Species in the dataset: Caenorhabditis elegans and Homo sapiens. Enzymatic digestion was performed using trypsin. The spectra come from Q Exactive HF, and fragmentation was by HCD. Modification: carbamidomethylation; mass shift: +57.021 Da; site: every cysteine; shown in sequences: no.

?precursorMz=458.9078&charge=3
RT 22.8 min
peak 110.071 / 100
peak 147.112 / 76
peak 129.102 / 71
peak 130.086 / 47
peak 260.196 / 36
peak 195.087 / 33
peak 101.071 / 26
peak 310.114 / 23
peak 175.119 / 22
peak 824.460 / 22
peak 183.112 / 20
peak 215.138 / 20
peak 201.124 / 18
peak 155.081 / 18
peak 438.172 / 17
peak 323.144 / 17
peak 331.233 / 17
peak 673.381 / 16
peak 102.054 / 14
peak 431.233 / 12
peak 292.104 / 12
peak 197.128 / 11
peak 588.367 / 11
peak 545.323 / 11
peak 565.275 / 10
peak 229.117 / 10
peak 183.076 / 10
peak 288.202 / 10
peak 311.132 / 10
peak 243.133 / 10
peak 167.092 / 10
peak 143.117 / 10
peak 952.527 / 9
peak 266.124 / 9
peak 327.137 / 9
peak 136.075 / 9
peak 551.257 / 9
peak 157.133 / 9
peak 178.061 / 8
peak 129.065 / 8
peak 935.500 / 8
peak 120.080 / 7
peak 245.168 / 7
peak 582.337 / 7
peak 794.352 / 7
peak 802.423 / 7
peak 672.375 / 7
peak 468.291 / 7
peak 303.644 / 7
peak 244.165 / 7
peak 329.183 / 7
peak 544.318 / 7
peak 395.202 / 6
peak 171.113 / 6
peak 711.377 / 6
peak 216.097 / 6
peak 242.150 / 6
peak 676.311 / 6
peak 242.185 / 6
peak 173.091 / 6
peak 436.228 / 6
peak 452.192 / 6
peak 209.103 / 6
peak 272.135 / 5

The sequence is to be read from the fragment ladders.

The precursor is at m/z 458.9078, its charge is 3+, and its neutral mass is 1373.702 Da.

In the y series, reading runs from the C-terminus and begins at water plus a proton (19.018):
y1 147.112: +128.094 = K
y2 260.196: +113.084 = L/I
y3 331.233: +71.037 = A
y4 468.291: +137.058 = H
y5 582.337: +114.046 = N
y6 711.377: +129.040 = E
y7 824.460: +113.083 = L/I
y8 952.527: +128.067 = Q
From: last y ion; to: whole peptide (MH+); difference: 422.18 = an unread stretch

b ladder (N-terminus first), start = proton (1.007):
b2 229.117: +228.110 = perhaps D + L/I, or E + V, or M + P (order unknown)
b 551.257: +322.140 = an unread stretch

b 229.117 plus y 952.527 differs from the neutral mass plus two protons by 194.07 = perhaps G + H (order unknown)

Partial sequence: [228.110 Da][194.07 Da]QLENHALK. Leu and Ile weigh the same, so both are written L.

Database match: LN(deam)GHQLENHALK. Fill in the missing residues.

LN(deam) accounts for the 228.110 gap (calc. 228.111).
GH accounts for the 194.07 gap (calc. 194.080).
Total: 1373.705 Da calculated, 1373.702 Da from the precursor.

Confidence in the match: 95%
Fragment matches:
y1 147.112
y2 260.196
y3 331.233
y4 468.291
y5 582.337
y6 711.377
y7 824.460
y8 952.527
b2 229.117
b5 551.257
y1-H2O 129.102
y1-NH3 130.086
y2-H2O 242.185
y8-NH3 935.500
a2 201.124
int. N(deam)GH 310.114
int. GHQ 323.144
int. GHQL 436.228
int. N(deam)GHQ 438.172
imm. Q 101.071
imm. E 102.054
imm. H 110.071